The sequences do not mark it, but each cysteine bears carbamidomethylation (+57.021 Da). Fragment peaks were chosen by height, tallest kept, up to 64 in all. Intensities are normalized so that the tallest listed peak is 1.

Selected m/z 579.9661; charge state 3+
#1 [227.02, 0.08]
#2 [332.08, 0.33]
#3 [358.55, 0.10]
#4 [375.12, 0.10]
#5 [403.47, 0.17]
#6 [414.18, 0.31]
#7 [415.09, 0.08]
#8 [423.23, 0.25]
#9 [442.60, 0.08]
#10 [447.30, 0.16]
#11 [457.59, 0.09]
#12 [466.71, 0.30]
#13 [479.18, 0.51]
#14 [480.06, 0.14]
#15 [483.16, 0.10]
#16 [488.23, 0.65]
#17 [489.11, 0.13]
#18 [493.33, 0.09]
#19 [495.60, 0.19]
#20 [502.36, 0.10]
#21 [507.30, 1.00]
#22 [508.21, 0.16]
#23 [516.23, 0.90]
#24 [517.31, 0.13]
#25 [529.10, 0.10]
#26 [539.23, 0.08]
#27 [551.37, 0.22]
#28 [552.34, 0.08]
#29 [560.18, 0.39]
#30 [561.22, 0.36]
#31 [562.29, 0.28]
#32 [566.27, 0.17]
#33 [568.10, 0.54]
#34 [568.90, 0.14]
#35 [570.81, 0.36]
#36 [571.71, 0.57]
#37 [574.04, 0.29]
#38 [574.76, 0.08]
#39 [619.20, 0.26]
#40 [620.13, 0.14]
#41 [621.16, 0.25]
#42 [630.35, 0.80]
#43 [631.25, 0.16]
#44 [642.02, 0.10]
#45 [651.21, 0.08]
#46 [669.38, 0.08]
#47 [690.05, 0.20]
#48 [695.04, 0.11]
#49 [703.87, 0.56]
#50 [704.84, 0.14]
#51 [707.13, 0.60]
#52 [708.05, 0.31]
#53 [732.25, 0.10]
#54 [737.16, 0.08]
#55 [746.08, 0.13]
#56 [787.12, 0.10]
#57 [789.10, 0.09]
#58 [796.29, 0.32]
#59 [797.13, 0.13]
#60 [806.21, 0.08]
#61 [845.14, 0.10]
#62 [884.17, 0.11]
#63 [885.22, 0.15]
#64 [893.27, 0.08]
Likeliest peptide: SRFDLPESVEVFGQK 0.99
Molecular formula: C78H120N20O25
Theoretical neutral mass: 1736.8733 Da
Precursor error: +1.8 ppm
Explained intensity: 44%
Bonds covered: 8 of 14
Residues whose order the peaks leave open: S1-L5, P6-E7, E10-V11
Annotation: b2-NH3 at 227.02, y3 at 332.08, b7^2 at 423.23, y8^2 at 447.30, b8^2 at 466.71, y4 at 479.18, y4 iso1 at 480.06, b9^2 at 516.23, y10^2 or y5-H2O at 560.18, p-H2O^3 at 574.04, b5 at 619.20, b5 iso1 at 620.13, b11^2 at 630.35, b12^2 at 703.87, y6 at 707.13, y6 iso1 at 708.05, b13^2 at 732.25, b14^2 at 796.29, y7 at 806.21, b7 at 845.14, y8 at 893.27

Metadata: Protein cleavage by trypsin. Dissociation method: CID. Low-resolution MS/MS; allow 0.5 m/z on fragment masses.